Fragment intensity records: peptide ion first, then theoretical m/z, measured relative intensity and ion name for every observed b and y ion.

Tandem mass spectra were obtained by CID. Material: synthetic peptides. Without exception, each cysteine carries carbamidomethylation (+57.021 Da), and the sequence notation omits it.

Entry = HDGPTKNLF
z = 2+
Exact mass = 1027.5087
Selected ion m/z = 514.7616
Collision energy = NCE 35
mz | Relative | assignment
166.086 | 19 | y1
204.087 | 1 | b4++
253.093 | 47 | b2
261.158 | 1 | y4++
279.170 | 12 | y2
310.115 | 2 | b3
360.208 | 2 | y6++
388.719 | 7 | y7++
393.213 | 6 | y3
407.167 | 5 | b4
432.222 | 100 | b8++
446.232 | 4 | y8++
508.215 | 23 | b5
521.308 | 2 | y4
622.356 | 2 | y5
636.310 | 27 | b6
719.409 | 4 | y6
750.353 | 9 | b7
776.430 | 47 | y7
863.437 | 17 | b8
891.457 | 14 | y8

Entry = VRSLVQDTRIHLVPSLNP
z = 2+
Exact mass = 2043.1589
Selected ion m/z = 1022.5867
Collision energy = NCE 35
mz | Relative | assignment
343.198 | 1 | y3
343.209 | 1 | b3
430.230 | 1 | y4
456.293 | 1 | b4
495.293 | 1 | y9++
527.282 | 5 | y5
528.301 | 1 | b9++
555.361 | 2 | b5
584.844 | 1 | b10++
626.351 | 2 | y6
653.373 | 2 | b11++
681.380 | 1 | y12++
683.420 | 3 | b6
709.915 | 5 | b12++
739.435 | 1 | y7
745.410 | 4 | y13++
759.449 | 12 | b13++
798.447 | 100 | b7
807.976 | 1 | b14++
851.486 | 1 | y15++
851.492 | 1 | b15++
876.494 | 2 | y8
895.002 | 1 | y16++
899.495 | 1 | b8
908.034 | 6 | b16++
965.055 | 50 | b17++
973.053 | 2 | y17++
989.578 | 8 | y9
1055.596 | 2 | b9
1145.679 | 1 | y10
1168.680 | 2 | b10
1246.727 | 92 | y11
1305.739 | 1 | b11
1361.754 | 2 | y12
1418.823 | 1 | b12
1489.812 | 1 | y13
1517.891 | 2 | b13
1588.881 | 1 | y14
1614.944 | 1 | b14
1701.965 | 1 | y15
1701.976 | 1 | b15
1788.997 | 1 | y16
1929.103 | 1 | b17

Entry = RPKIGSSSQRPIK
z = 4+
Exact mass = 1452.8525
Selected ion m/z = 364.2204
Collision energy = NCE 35
mz | Relative | assignment
127.584 | 1 | b2++
128.090 | 1 | b3+++
130.602 | 8 | y2++
147.113 | 10 | y1
179.128 | 1 | y3++
184.792 | 1 | b5+++
191.632 | 1 | b3++
214.475 | 1 | y5+++
243.485 | 1 | y6+++
248.174 | 19 | b4++
254.161 | 34 | b2
257.179 | 1 | y4++
260.197 | 1 | y2
272.496 | 1 | y7+++
276.684 | 2 | b5++
301.507 | 1 | y8+++
314.510 | 2 | b9+++
320.200 | 1 | b6++
320.514 | 1 | y9+++
321.208 | 3 | y5++
357.250 | 8 | y3
358.208 | 3 | y10+++
366.544 | 1 | b10+++
382.256 | 44 | b3
398.895 | 19 | b11+++
407.233 | 3 | b8++
408.240 | 12 | y7++
433.258 | 7 | y12+++
436.590 | 100 | b12+++
451.756 | 30 | y8++
471.262 | 21 | b9++
480.267 | 87 | y9++
495.340 | 3 | b4
513.351 | 3 | y4
536.809 | 20 | y10++
549.312 | 2 | b10++
552.362 | 1 | b5
597.839 | 1 | b11++
600.857 | 1 | y11++
639.394 | 1 | b6
641.409 | 2 | y5
649.383 | 3 | y12++
654.381 | 1 | b12++
726.426 | 1 | b7
728.441 | 1 | y6
813.458 | 3 | b8
815.473 | 1 | y7
902.505 | 1 | y8
941.516 | 1 | b9
959.527 | 1 | y9
1072.611 | 1 | y10

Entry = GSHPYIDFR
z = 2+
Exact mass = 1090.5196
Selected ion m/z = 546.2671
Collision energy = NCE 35
mz | Relative | assignment
175.119 | 2 | y1
190.090 | 1 | b4++
271.622 | 1 | b5++
275.653 | 1 | y4++
282.120 | 13 | b3
322.187 | 97 | y2
357.184 | 1 | y5++
379.172 | 1 | b4
385.677 | 1 | b7++
405.711 | 2 | y6++
437.214 | 2 | y3
474.240 | 24 | y7++
517.756 | 1 | y8++
550.298 | 1 | y4
655.320 | 2 | b6
713.362 | 3 | y5
770.347 | 100 | b7
810.414 | 62 | y6
917.415 | 1 | b8
947.473 | 1 | y7

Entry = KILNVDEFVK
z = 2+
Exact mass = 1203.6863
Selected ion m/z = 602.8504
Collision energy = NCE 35
mz | Relative | assignment
242.186 | 6 | b2
246.181 | 5 | y2
319.163 | 1 | y5++
342.208 | 1 | b6++
355.270 | 7 | b3
393.250 | 15 | y3
406.729 | 1 | b7++
469.313 | 1 | b4
480.263 | 1 | b8++
482.261 | 1 | y8++
522.292 | 38 | y4
529.798 | 1 | b9++
538.803 | 1 | y9++
568.382 | 6 | b5
637.319 | 22 | y5
683.409 | 32 | b6
736.388 | 16 | y6
812.451 | 14 | b7
850.430 | 35 | y7
959.520 | 13 | b8
963.515 | 100 | y8
1058.588 | 27 | b9
1076.599 | 50 | y9

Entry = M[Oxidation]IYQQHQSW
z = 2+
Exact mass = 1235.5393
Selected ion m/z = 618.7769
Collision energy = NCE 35
mz | Relative | assignment
205.097 | 20 | y1
261.127 | 24 | b2
279.127 | 1 | y4++
292.129 | 31 | y2
343.156 | 1 | y5++
407.186 | 1 | y6++
409.187 | 1 | b6++
420.188 | 6 | y3
424.190 | 46 | b3
473.216 | 12 | b7++
488.717 | 12 | y7++
516.732 | 80 | b8++
545.259 | 5 | y8++
552.249 | 18 | b4
557.247 | 26 | y4
680.307 | 13 | b5
685.305 | 22 | y5
813.364 | 40 | y6
817.366 | 15 | b6
945.425 | 37 | b7
976.427 | 100 | y7
1032.457 | 50 | b8
1089.511 | 3 | y8